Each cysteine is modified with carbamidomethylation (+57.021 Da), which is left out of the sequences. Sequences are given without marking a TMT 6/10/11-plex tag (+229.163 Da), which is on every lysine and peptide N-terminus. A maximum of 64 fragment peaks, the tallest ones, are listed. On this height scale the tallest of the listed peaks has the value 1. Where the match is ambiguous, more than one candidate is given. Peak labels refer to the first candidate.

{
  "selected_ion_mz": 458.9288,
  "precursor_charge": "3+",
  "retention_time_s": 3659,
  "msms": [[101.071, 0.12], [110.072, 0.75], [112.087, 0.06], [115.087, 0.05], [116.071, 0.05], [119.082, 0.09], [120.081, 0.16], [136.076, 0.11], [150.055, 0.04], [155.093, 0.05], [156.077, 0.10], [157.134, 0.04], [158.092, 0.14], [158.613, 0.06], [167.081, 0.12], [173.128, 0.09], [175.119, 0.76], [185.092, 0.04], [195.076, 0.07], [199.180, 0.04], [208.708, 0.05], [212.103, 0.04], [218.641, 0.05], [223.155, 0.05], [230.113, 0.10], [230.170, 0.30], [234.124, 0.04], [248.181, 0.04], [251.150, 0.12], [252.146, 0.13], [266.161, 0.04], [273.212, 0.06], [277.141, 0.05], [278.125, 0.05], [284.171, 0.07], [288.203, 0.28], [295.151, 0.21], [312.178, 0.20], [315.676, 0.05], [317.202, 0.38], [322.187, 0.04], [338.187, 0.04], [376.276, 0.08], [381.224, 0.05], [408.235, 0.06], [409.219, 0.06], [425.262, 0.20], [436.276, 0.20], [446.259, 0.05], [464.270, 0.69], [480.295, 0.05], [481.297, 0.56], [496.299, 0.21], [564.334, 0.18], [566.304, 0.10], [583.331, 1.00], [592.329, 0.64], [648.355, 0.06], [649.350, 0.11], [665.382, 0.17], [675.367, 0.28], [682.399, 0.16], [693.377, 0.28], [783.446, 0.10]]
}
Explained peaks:
101.071	immonium Q
110.072	immonium H
112.087	immonium R-NH3
120.081	immonium F
158.092	y1-NH3
175.119	y1
212.103	internal QT-H2O
223.155	internal LH-CO
230.113	internal QT
230.170	intact tag
251.150	internal LH
295.151	y2-NH3
312.178	y2
317.202	b1
322.187	internal ALH
408.235	y3-NH3
409.219	internal SALH
425.262	y3
436.276	a2
446.259	b2-H2O
464.270	b2
496.299	y4
564.334	a3
566.304	y5-NH3
583.331	y5
592.329	b3
665.382	a4
675.367	b4-H2O
682.399	y6
693.377	b4
783.446	y7
Putative IDs:
1. SFQTVSALHR (prob. 99%)
Modifications: only the fixed ones
Formula: C58[13C]4H100N17[15N]O17
Theoretical neutral mass: 1373.7618 Da
Matched intensity: 74%
Bond coverage: 9 of 9
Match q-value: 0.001
Neutral mass: 1373.765 Da
Peptide ends: one end was not made by the enzyme
Residues whose order the peaks leave open: none

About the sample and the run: Sampled organism(s): Mus musculus. Conditions of this sample: material: heart; mixed conditions: sexes and strains or genotypes in one TMT set; fraction: 3. Protein digestion was performed with trypsin. Acquisition: HCD on Q Exactive HF.